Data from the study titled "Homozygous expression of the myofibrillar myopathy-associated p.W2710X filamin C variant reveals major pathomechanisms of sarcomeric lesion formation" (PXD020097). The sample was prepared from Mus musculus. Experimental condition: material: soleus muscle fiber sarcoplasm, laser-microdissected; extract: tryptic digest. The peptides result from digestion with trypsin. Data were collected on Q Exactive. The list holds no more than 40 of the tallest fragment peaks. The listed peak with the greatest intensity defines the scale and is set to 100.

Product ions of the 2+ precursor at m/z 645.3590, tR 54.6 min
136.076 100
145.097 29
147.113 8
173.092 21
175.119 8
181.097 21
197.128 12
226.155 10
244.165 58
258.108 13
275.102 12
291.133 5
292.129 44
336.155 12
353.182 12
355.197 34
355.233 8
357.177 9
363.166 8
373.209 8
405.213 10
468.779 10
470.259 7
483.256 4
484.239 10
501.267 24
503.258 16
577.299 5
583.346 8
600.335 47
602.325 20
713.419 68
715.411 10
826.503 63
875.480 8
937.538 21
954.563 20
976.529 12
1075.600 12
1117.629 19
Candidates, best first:
* TAYQLLVQEPK (prob. 0.99)
PTMs: none
Theoretical neutral mass: 1288.7027 Da
Precursor error: +0.6 ppm
Explained intensity: 81%
Backbone bonds with an ion: 9 of 10
Organism: Mus musculus
Order not shown by the fragments: T1-A2
Peaks accounted for: 136.076 [imm(Y)]; 145.097 [a2]; 147.113 [y1]; 173.092 [b2]; 226.155 [y2-H2O]; 244.165 [y2]; 258.108 [int. QE]; 292.129 [int. YQ]; 336.155 [b3]; 355.197 [y3-H2O]; 355.233 [int. QLL]; 357.177 [int. VQE]; 363.166 [int. AYQ]; 373.209 [y3]; 405.213 [int. YQL]; 468.779 [y8-H2O++]; 470.259 [int. LVQE]; 483.256 [y4-H2O]; 484.239 [y4-NH3]; 501.267 [y4]; 577.299 [b5]; 600.335 [y5]; 713.419 [y6]; 826.503 [y7]; 937.538 [y8-NH3]; 954.563 [y8]; 1117.629 [y9]